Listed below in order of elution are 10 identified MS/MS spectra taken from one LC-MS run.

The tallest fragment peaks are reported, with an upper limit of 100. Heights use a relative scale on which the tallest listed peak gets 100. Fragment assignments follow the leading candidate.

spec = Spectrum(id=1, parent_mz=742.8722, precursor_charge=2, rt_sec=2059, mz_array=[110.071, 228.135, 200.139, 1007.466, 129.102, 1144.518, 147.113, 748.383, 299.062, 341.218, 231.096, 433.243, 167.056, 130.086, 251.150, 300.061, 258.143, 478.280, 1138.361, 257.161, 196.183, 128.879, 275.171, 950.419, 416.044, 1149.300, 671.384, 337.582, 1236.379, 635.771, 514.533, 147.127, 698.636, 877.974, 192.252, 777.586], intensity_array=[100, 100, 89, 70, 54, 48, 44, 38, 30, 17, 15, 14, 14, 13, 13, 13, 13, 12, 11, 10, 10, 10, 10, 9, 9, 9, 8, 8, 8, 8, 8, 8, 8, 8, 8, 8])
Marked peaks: y1 (147.113) | y2 (275.171) | y4 (433.243) | y7 (748.383) | y10 (1007.466) | y11 (1144.518) | b2 (228.135) | b3 (341.218) | b4 (478.280) | y1-H2O (129.102) | y1-NH3 (130.086) | y2-H2O (257.161) | y2-NH3 (258.143) | a2 (200.139) | int. IH (251.150) | immonium H (110.071)
Call: NIIHGSDSVESAQK 99%
Modified residues: none
Intensity explained: 76%

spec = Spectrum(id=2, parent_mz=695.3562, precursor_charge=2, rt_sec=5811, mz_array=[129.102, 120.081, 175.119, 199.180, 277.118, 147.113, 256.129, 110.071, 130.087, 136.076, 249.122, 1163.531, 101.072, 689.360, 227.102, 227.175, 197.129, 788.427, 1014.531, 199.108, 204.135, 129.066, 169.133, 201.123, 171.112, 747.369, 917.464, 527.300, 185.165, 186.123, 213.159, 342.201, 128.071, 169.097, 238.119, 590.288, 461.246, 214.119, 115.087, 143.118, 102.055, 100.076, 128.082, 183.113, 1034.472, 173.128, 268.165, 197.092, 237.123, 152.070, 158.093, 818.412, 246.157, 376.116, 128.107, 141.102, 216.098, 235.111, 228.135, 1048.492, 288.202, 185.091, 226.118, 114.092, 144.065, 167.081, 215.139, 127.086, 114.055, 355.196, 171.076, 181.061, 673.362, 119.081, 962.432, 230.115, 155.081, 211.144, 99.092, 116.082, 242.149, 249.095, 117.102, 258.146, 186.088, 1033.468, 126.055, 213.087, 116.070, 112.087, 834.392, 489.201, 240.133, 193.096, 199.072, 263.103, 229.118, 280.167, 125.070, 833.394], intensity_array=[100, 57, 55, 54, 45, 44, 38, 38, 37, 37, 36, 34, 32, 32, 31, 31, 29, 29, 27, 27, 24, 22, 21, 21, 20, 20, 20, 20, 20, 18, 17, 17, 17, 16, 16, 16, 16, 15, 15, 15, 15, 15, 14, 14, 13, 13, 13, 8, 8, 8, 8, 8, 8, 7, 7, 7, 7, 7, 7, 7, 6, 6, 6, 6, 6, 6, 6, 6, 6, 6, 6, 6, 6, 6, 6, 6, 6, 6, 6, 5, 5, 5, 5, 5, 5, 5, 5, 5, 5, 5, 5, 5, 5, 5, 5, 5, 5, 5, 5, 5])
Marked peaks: y1 (175.119) | y2 (246.157) | y5 (461.246) | y6 (590.288) | y7 (689.360) | y8 (788.427) | y9 (917.464) | y10 (1048.492) | y11 (1163.531) | b2 (227.175) | b3 (342.201) | y1-NH3 (158.093) | a2 (199.180) | int. GSA (216.098) | int. SAA (230.115) | int. DME (376.116) | int. LDME (489.201) | immonium E (102.055) | immonium R-NH3 (112.087)
Call: ILDMEVVEGSAAR 99%
Modified residues: none
Intensity explained: 23%
Protein: Myosin light chain kinase, smooth muscle (MYLK, H0Z1F4)
Species: Taeniopygia guttata

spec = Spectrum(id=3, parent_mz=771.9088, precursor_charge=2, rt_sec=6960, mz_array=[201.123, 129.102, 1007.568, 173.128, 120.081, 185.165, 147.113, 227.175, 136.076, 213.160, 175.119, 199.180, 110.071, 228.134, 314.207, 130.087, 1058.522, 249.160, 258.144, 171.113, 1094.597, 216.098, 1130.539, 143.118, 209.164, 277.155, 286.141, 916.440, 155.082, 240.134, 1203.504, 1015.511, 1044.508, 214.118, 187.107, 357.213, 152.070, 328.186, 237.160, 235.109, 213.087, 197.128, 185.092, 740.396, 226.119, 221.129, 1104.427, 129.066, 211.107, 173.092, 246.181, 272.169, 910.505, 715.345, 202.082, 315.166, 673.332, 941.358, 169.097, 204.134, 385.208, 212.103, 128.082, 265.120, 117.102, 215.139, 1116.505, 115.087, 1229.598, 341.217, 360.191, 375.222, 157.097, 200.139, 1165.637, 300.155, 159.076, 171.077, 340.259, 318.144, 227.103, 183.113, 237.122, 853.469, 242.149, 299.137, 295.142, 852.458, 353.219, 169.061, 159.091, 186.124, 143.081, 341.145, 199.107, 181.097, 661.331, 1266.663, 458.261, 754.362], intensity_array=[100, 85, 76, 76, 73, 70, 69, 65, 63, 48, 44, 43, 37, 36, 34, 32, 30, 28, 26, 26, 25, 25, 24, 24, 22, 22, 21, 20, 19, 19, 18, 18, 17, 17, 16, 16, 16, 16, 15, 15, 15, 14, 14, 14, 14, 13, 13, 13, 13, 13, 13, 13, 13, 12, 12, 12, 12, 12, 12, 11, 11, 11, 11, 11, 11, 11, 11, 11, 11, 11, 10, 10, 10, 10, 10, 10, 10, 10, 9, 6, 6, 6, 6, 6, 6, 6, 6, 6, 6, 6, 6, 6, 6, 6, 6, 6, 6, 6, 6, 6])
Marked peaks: y1 (147.113) | y3 (375.222) | y8 (916.440) | y9 (1015.511) | y10 (1130.539) | y11 (1229.598) | b2 (201.123) | b3 (314.207) | y1-H2O (129.102) | y1-NH3 (130.087) | y2-H2O (258.144) | y3-H2O (357.213) | b2-H2O (183.113) | a2 (173.128) | int. GTG (216.098) | int. VGTG (315.166) | int. LVD (328.186) | immonium Y (136.076)
Call: TVLVDVGTGYYVEK 98%
Modified residues: none
Intensity explained: 32%
Protein: Prefoldin subunit 5 (PFDN5, A0A674H2H5)
Species: Taeniopygia guttata

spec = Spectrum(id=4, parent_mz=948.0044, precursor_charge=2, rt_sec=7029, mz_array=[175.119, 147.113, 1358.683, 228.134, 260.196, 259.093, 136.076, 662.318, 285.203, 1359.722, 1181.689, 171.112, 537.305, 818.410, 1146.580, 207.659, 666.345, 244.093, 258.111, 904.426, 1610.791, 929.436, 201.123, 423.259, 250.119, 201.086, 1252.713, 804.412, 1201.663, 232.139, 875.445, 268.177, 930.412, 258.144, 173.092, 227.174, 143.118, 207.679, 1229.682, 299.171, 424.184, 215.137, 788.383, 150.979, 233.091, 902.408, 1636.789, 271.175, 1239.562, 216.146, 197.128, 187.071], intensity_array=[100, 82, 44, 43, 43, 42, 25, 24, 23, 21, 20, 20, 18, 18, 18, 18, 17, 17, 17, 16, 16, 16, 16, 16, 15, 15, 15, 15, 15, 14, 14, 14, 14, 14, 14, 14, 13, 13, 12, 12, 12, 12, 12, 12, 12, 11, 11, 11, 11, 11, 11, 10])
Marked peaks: y1 (147.113) | y2 (260.196) | y3 (423.259) | y4 (537.305) | y5 (666.345) | y14 (1610.791) | b2 (285.203) | b12 (1358.683) | b14++ (818.410) | y15-NH3++ (875.445) | b2-NH3 (268.177) | immonium Y (136.076)
Call: KRPGSQYGELIENYIK 90%
Modified residues: none
Intensity explained: 31%
Protein: UMP-CMP kinase (CMPK1, H0ZE11)
Species: Taeniopygia guttata

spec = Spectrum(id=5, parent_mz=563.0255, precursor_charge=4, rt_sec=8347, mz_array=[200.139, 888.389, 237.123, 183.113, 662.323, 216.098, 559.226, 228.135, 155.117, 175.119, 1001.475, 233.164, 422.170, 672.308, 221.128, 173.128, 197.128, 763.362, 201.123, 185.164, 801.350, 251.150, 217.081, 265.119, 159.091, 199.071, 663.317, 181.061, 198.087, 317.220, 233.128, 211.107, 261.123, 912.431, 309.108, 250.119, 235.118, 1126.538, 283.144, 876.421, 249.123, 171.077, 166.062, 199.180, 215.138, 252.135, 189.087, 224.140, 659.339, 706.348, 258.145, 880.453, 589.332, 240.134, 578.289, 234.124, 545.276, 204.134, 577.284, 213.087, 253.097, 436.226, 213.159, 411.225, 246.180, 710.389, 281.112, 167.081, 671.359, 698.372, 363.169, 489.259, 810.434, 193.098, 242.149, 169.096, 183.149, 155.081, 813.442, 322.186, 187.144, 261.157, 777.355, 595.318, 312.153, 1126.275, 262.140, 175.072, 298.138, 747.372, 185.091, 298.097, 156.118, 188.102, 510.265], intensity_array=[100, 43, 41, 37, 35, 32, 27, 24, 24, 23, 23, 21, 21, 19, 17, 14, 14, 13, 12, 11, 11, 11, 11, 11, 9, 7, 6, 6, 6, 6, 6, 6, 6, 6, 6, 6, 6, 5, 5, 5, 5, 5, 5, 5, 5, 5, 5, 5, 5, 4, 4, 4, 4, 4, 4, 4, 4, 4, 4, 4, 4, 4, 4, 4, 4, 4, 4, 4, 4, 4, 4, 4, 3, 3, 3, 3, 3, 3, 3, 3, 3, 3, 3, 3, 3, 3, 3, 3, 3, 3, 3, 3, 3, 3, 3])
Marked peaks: y2 (262.140) | y3 (422.170) | y4 (559.226) | y5 (672.308) | y6 (801.350) | y7 (888.389) | y8 (1001.475) | b2 (228.135) | b6 (671.359) | b17+++ (663.317) | b2-NH3 (211.107) | a2 (200.139)
Call: NLDSIKNTFSQLSELHC(+57.02)DK 99%
Modified residues: carbamidomethylation on C17
Intensity explained: 32%

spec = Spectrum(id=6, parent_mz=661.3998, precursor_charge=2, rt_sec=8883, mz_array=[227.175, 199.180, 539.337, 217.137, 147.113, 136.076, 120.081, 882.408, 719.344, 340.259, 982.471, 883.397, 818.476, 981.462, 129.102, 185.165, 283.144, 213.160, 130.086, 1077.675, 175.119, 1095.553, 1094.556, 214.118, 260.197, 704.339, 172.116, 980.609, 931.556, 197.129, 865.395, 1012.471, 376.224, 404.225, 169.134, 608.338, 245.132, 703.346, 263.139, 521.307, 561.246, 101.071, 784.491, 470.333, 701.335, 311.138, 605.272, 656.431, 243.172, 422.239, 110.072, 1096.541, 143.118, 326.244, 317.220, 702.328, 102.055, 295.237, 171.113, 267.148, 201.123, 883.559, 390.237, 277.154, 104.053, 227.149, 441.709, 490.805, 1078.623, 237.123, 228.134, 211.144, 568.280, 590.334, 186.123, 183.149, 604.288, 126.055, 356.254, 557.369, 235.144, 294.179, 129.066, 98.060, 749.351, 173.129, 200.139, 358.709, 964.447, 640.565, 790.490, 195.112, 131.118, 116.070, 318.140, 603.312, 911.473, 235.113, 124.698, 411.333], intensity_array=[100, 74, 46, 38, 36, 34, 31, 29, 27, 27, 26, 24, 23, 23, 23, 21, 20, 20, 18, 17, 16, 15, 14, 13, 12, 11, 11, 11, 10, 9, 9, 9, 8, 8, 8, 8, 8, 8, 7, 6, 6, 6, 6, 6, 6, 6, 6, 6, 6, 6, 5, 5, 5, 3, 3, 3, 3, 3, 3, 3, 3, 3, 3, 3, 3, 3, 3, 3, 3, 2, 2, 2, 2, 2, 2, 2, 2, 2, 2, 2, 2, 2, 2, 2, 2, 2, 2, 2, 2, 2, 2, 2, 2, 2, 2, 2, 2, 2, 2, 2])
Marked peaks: y1 (147.113) | y2 (260.197) | y4 (470.333) | y5 (557.369) | y6 (656.431) | y7 (784.491) | y8 (883.559) | y9 (980.609) | y9++ (490.805) | y10 (1077.675) | y10++ (539.337) | b2 (245.132) | y1-H2O (129.102) | y1-NH3 (130.086) | y2-NH3 (243.172) | y3-NH3 (356.254) | a2 (217.137) | int. PPV (294.179) | int. PPVQ (422.239) | int. PPVQV (521.307) | int. PPVQVS (608.338) | immonium Q (101.071) | immonium M (104.053)
Call: MIPPVQVSPLIK 99%
Modified residues: none
Intensity explained: 26%

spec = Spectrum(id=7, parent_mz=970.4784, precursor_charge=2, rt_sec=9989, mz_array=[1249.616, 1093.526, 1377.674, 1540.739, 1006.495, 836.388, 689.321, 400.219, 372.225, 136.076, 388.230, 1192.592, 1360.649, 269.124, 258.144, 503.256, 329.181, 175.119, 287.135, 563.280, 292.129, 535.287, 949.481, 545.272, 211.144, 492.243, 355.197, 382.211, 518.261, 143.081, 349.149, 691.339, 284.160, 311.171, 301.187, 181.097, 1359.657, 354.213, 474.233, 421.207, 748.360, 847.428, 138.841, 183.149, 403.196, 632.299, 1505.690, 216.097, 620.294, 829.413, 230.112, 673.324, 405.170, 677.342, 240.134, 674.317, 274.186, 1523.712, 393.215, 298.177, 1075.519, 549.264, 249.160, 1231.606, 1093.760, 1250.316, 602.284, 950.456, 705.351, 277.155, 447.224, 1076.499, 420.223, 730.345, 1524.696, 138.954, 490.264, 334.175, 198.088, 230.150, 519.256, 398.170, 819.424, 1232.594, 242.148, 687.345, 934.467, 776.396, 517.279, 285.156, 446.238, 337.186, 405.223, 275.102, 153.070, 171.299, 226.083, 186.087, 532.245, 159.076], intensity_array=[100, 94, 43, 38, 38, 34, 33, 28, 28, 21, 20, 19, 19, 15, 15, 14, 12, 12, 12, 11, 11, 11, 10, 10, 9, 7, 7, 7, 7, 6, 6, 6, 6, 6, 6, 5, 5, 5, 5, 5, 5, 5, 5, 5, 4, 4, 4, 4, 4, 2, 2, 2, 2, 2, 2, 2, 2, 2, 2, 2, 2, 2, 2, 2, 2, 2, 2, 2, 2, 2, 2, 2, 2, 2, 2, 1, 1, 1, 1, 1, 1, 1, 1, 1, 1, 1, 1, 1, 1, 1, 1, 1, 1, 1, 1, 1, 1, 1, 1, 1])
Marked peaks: y1 (175.119) | y2 (274.186) | y3 (388.230) | y4 (503.256) | y5 (632.299) | y6 (689.321) | y7 (836.388) | y8 (949.481) | y9 (1006.495) | y10 (1093.526) | y11 (1192.592) | y12 (1249.616) | y13 (1377.674) | y14 (1540.739) | b2 (143.081) | b3 (230.112) | b4 (287.135) | b5 (400.219) | b6 (563.280) | b7 (691.339) | b8 (748.360) | b9 (847.428) | b10 (934.467) | y10-H2O (1075.519) | y10-NH3 (1076.499) | y12-H2O (1231.606) | y12-NH3 (1232.594) | y13-H2O (1359.657) | y13-NH3 (1360.649) | y14-NH3 (1523.712) | b4-H2O (269.124) | b5-H2O (382.211) | b6-H2O (545.272) | b7-H2O (673.324) | b7-NH3 (674.317) | b8-H2O (730.345) | b9-H2O (829.413) | a5 (372.225) | a6 (535.287) | int. AS (159.076) | int. QG (186.087) | int. ASG-H2O (198.088) | int. ASG (216.097) | int. SGL-H2O (240.134) | int. LY-CO (249.160) | int. SGL (258.144) | int. LY (277.155) | int. QGV (285.156) | int. YQ (292.129) | int. ASGL (329.181) | int. GLY (334.175) | int. YQG (349.149) | int. SGLY (421.207) | int. LFGE (447.224) | immonium Y (136.076)
Call: AASGLYQGVSGLFGEDNVR 99%
Modified residues: none
Intensity explained: 85%
Protein: BRI3 binding protein (BRI3BP, A0A674GRX7)
Species: Taeniopygia guttata

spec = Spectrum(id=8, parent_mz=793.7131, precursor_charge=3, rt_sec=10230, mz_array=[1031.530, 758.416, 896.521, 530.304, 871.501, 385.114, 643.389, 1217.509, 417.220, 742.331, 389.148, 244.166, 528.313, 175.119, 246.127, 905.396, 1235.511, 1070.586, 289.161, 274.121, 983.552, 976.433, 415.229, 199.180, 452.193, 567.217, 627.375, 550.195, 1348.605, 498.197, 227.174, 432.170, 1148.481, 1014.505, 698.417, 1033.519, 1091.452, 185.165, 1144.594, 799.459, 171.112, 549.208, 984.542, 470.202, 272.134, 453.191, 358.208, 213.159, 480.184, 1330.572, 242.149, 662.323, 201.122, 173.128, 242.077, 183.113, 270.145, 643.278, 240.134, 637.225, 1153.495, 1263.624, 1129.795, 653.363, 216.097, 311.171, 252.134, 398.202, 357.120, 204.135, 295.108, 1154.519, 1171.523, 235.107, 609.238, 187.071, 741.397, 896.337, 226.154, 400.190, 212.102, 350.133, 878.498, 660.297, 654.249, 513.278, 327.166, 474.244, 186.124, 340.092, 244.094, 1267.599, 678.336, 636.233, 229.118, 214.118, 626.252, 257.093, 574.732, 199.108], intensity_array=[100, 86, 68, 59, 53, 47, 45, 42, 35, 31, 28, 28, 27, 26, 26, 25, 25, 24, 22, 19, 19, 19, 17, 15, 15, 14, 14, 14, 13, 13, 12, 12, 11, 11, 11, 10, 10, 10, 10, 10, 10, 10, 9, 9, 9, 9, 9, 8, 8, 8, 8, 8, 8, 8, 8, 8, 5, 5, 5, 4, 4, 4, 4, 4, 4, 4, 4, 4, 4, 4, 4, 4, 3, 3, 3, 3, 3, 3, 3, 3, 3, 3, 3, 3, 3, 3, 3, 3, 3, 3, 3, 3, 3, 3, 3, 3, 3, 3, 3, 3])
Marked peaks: y1 (175.119) | y2 (289.161) | y3 (417.220) | y4 (530.304) | y5 (643.389) | y6 (758.416) | y7 (871.501) | y8 (1031.530) | b2 (295.108) | b3 (432.170) | b6 (742.331) | b7 (905.396) | b8 (976.433) | b9 (1091.452) | b10 (1148.481) | b11 (1235.511) | b12 (1348.605) | y2-NH3 (272.134) | y3-NH3 (400.190) | y4-NH3 (513.278) | y6-NH3 (741.397) | y8-NH3 (1014.505) | b6-CH4SO (678.336) | b11-CH4SO (1171.523) | b11-H2O (1217.509) | b12-H2O (1330.572) | int. SI-CO (173.128) | int. SI-H2O (183.113) | int. NV-CO (186.124) | int. AD (187.071) | int. IL-CO (199.180) | int. SI (201.122) | int. PN (212.102) | int. NV (214.118) | int. IL (227.174) | int. LD (229.118) | int. YA (235.107) | int. LQ (242.149) | int. ADG (244.094) | int. IC(+57.02)-CO (246.127) | int. IC(+57.02) (274.121) | int. PNV (311.171) | int. YAD (350.133) | int. C(+57.02)LD (389.148) | int. PNVYAD (660.297)
Call: M(+15.99)FHPNVYADGSIC(+57.02)LDILQNR 99%
Modified residues: oxidation on M1 and carbamidomethylation on C13
Intensity explained: 61%

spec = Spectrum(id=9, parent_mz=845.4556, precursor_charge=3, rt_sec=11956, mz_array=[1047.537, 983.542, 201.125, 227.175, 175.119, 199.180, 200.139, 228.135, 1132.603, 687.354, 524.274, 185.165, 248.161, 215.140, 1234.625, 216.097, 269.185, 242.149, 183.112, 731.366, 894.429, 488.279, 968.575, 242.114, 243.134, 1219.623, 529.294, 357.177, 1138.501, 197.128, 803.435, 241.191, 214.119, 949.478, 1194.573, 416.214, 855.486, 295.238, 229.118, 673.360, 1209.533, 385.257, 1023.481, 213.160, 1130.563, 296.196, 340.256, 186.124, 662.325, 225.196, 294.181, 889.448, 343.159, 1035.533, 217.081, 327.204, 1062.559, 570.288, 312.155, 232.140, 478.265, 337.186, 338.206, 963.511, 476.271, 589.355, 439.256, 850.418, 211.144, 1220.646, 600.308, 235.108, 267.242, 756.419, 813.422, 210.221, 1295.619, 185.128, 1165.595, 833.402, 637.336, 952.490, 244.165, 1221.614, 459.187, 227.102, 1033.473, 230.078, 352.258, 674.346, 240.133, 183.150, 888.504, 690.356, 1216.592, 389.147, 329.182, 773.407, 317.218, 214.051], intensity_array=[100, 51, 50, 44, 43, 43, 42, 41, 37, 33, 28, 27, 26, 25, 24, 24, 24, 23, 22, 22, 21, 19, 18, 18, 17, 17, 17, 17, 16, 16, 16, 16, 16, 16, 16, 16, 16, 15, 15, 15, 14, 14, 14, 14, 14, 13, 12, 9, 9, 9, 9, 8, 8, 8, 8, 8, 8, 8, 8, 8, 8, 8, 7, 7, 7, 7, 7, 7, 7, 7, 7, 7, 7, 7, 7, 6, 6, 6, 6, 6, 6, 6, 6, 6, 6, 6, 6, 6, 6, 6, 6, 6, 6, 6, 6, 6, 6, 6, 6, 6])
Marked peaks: y2 (248.161) | y4 (476.271) | y5 (589.355) | y9 (1047.537) | y9++ (524.274) | y10 (1194.573) | y11 (1295.619) | b2 (201.125) | b4 (416.214) | b5 (529.294) | b7 (756.419) | b8 (855.486) | b9 (968.575) | y9-CH4SO (983.542) | b2-H2O (183.112) | int. QVV (327.204) | int. TNI (329.182) | int. PM(+15.99)DV (459.187)
Call: LSTNIQVVLLSATM(+15.99)PM(+15.99)DVLEVTK 99%
Modified residues: oxidation on M14 and oxidation on M16
Intensity explained: 27%
Protein: RNA helicase (EIF4A2, H0ZJM5)
Species: Taeniopygia guttata

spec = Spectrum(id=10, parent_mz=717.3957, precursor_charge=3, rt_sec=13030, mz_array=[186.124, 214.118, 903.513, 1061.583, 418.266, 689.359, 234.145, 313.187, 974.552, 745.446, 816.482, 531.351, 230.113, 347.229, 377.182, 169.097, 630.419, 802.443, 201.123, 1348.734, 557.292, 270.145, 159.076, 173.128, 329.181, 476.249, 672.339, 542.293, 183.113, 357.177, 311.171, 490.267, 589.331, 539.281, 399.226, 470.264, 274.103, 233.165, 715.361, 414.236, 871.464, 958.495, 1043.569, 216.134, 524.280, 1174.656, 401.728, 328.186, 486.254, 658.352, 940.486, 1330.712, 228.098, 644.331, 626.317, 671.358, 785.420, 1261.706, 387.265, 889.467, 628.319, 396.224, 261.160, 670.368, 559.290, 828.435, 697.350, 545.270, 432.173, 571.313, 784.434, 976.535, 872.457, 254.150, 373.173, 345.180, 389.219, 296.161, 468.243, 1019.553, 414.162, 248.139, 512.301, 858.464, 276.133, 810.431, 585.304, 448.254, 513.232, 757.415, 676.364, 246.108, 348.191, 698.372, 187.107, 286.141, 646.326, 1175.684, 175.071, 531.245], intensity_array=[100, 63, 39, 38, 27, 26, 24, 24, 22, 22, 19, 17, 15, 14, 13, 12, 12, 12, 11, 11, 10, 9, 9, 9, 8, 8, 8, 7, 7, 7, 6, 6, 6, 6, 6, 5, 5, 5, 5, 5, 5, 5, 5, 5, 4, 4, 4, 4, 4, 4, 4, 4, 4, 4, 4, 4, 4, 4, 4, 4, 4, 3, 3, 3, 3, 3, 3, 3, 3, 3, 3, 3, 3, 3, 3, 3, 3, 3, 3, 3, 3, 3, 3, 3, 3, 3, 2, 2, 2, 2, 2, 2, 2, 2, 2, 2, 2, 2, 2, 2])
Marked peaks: y2 (234.145) | y3 (347.229) | y4 (418.266) | y5 (531.351) | y6 (630.419) | y7 (745.446) | y8 (816.482) | y9 (903.513) | y10 (974.552) | y11 (1061.583) | y13 (1261.706) | y14 (1348.734) | b2 (214.118) | b3 (313.187) | b4 (414.236) | b5 (542.293) | b6 (689.359) | b7 (802.443) | y2-H2O (216.134) | y4-NH3++ (201.123) | y11-H2O (1043.569) | y14-H2O (1330.712) | b3-NH3 (296.161) | b4-H2O (396.224) | b5-H2O (524.280) | b6-NH3 (672.339) | b7-H2O (784.434) | b7-NH3 (785.420) | b8-H2O (871.464) | b8-NH3 (872.457) | b9-H2O (958.495) | a2 (186.124) | int. SA (159.076) | int. SS (175.071) | int. SAS-H2O (228.098) | int. TQ (230.113) | int. FI-CO (233.165) | int. SAS (246.108) | int. QF-CO (248.139) | int. FI (261.160) | int. SAD (274.103) | int. QF (276.133) | int. ADV (286.141) | int. VTQ-H2O (311.171) | int. DVL (328.186) | int. VTQ (329.181) | int. FIS (348.191) | int. SADV (373.173) | int. TQF (377.182) | int. QFI (389.219) | int. ADVL (399.226) | int. VTQF (476.249) | int. TQFI (490.267)
Call: NVVTQFISSLSASADVLALSK 99%
Modified residues: none
Intensity explained: 78%

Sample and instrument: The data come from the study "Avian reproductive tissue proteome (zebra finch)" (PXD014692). The sample is from Taeniopygia guttata. The sample: run type: fraction series; extract: RIPA buffer protein extract, SDS-PAGE in-gel tryptic digest. Protein cleavage by trypsin. Instrument: Q Exactive; fragmentation: HCD.